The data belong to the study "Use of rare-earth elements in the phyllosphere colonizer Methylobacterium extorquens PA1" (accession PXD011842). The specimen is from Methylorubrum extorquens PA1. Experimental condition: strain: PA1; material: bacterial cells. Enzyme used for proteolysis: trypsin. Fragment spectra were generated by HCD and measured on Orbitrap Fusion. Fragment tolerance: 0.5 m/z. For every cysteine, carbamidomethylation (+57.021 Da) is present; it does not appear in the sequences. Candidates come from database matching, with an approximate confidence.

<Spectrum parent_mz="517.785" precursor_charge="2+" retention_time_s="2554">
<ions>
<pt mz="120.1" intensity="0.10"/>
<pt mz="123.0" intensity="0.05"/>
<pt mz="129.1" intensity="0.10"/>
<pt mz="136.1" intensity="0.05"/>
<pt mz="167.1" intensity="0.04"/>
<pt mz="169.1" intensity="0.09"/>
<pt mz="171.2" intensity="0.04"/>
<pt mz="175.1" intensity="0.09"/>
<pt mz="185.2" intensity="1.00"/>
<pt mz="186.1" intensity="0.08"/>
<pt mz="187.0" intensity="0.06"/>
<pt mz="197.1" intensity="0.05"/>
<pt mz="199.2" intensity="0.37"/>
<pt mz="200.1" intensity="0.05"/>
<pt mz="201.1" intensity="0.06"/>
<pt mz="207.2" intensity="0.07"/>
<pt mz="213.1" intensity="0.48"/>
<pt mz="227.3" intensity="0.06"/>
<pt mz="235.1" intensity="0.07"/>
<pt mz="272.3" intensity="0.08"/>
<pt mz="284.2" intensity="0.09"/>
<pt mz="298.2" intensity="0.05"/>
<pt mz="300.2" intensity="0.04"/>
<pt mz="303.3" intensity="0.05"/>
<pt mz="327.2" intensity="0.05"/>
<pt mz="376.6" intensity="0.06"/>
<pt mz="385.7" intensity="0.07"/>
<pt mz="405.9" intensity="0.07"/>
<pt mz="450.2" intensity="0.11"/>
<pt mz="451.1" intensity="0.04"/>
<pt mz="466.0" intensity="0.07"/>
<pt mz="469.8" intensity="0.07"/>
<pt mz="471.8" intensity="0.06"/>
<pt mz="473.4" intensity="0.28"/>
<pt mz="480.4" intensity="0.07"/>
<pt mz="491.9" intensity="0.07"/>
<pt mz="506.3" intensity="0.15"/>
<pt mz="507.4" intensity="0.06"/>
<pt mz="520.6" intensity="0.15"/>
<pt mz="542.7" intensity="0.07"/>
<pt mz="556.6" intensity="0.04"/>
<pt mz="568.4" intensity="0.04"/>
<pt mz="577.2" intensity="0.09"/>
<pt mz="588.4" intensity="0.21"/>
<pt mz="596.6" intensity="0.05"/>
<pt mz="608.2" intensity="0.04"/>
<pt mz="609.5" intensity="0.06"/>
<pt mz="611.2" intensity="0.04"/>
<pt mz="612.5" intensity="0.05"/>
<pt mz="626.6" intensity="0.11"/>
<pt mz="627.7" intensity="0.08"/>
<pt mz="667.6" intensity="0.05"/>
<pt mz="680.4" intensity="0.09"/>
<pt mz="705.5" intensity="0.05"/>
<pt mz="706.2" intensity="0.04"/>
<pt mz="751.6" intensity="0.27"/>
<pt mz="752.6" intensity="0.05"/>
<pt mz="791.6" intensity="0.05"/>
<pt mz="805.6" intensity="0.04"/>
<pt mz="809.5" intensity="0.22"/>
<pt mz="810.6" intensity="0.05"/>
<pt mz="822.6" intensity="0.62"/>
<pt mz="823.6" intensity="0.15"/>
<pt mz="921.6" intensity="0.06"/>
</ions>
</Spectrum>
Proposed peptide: LVAYDGLQR
Confidence: 0.99
Chemical formula: C46H75N13O14
Share of listed intensity explained: 47%
Backbone bonds with an ion: 7 of 8
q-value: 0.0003
Observed mass: 1033.555 Da
Order not shown by the fragments: G6-L7
Peaks accounted for:
mz,ion
175.1,y1
303.3,y2
473.4,y4
588.4,y5
751.6,y6
822.6,y7
921.6,y8
213.1,b2
284.2,b3
185.2,a2
136.1,imm(Y)
752.6,y6+i
823.6,y7+i